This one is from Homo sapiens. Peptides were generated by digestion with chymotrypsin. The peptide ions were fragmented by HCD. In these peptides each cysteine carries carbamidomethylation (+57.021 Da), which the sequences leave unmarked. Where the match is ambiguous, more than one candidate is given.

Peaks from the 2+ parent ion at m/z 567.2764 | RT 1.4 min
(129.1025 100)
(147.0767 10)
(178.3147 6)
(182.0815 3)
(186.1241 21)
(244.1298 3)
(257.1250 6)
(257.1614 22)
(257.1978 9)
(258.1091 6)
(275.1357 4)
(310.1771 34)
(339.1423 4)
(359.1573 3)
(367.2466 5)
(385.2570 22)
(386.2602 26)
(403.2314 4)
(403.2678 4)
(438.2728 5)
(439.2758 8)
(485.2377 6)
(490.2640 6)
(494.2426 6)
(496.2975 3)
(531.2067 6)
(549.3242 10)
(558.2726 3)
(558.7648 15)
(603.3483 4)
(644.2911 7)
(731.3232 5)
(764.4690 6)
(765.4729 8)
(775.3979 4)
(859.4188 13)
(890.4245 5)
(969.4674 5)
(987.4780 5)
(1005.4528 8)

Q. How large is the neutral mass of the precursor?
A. 1132.538 Da, obtained as 2 × (m/z − 1.00728).

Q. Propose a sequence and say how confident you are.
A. KDDGDISKQQ
Match confidence: 0.99

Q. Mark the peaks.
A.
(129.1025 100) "n/a"
(147.0767 10) "y1+"
(178.3147 6) "n/a"
(182.0815 3) "n/a"
(186.1241 21) "n/a"
(244.1298 3) "b2+"
(257.1250 6) "y2-H2O+"
(257.1614 22) "n/a"
(257.1978 9) "n/a"
(258.1091 6) "y2-NH3+"
(275.1357 4) "y2+"
(310.1771 34) "n/a"
(339.1423 4) "n/a"
(359.1573 3) "b3+"
(367.2466 5) "n/a"
(385.2570 22) "n/a"
(386.2602 26) "n/a"
(403.2314 4) "y3+"
(403.2678 4) "n/a"
(438.2728 5) "n/a"
(439.2758 8) "n/a"
(485.2377 6) "b9-H2O++"
(490.2640 6) "y4+"
(494.2426 6) "b9++"
(496.2975 3) "n/a"
(531.2067 6) "b5+"
(549.3242 10) "n/a"
(558.2726 3) "prec-H2O++"
(558.7648 15) "prec-NH3++"
(603.3483 4) "y5+"
(644.2911 7) "b6+"
(731.3232 5) "b7+"
(764.4690 6) "n/a"
(765.4729 8) "n/a"
(775.3979 4) "y7+"
(859.4188 13) "b8+"
(890.4245 5) "y8+"
(969.4674 5) "b9-H2O+"
(987.4780 5) "b9+"
(1005.4528 8) "y9+"

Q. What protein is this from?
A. Glycoprotein integral membrane protein 1 (GINM1, Q9NU53), residues 51 to 60.

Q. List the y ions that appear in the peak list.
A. y1, y2, y3, y4, y5, y7, y8 and y9.

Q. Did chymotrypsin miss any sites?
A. None.

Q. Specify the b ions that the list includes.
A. b2, b3, b5, b6, b7, b8 and b9.